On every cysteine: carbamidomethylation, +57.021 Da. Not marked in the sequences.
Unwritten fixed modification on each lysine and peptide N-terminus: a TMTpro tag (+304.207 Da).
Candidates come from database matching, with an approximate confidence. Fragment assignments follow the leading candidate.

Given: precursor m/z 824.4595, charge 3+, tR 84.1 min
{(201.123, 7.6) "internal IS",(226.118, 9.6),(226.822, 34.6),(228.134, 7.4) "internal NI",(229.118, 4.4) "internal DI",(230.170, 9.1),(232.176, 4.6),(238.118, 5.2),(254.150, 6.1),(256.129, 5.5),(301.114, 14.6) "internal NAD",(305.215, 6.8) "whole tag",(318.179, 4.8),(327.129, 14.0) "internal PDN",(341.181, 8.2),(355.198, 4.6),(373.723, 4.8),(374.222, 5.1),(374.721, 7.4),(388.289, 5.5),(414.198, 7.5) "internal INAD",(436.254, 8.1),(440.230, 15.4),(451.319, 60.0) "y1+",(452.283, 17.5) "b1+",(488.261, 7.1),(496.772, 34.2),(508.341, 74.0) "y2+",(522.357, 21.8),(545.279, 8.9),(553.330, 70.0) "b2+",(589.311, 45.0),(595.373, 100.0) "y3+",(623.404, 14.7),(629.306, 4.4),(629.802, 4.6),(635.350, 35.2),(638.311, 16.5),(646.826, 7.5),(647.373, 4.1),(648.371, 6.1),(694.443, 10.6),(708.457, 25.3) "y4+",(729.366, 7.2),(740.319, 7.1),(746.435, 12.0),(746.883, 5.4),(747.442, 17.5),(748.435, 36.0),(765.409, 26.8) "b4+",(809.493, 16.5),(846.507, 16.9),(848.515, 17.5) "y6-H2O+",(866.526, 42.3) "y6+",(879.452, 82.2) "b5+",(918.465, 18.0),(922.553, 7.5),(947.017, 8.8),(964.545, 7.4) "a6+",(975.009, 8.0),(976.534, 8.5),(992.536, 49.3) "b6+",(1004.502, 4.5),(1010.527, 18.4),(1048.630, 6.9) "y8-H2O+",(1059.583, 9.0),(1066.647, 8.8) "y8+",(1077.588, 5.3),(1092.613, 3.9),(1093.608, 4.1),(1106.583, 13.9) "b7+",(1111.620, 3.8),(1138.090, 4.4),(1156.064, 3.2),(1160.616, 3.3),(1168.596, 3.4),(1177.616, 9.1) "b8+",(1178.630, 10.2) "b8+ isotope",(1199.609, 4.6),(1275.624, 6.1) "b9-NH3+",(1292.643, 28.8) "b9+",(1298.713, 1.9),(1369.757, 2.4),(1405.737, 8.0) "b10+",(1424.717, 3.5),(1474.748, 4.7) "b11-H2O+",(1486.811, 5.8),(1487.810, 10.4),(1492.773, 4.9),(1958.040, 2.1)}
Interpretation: FTPDNINADISLGTLSGK
Confidence in the match: confident
Modified residues: only the fixed ones
Chemical formula: C97[13C]14H181N23[15N]4O35
Calculated monoisotopic mass: 2470.3564 Da
Explained intensity: 54%
Backbone bonds with an ion: 14 of 17
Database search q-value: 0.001
Precursor neutral mass: 2470.357 Da

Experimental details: Peptides were generated by digestion with trypsin. MS/MS acquired on Orbitrap Fusion Lumos.